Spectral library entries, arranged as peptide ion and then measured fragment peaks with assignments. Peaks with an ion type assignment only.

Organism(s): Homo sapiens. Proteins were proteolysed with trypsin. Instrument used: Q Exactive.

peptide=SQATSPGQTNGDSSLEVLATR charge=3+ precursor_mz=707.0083
BEGIN PEAKS
    173.129 <9> = internal-SL-CO
    175.119 <36> = y1
    183.114 <10> = internal-SL-H2O
    201.124 <9> = internal-SL
    216.098 <57> = b2
    276.168 <11> = y2
    283.142 <18> = internal-PGQ
    287.135 <24> = b3
    347.204 <41> = y3
    370.173 <15> = b4-H2O
    388.186 <9> = b4
    457.206 <19> = b5-H2O
    460.289 <66> = y4
    559.355 <73> = y5
    688.399 <100> = y6
    801.493 <30> = y7
    888.519 <43> = y8
    975.542 <47> = y9
    1090.581 <11> = y10
    1147.592 <37> = y11
    1627.799 <10> = y16-NH3
END PEAKS
Confidence: high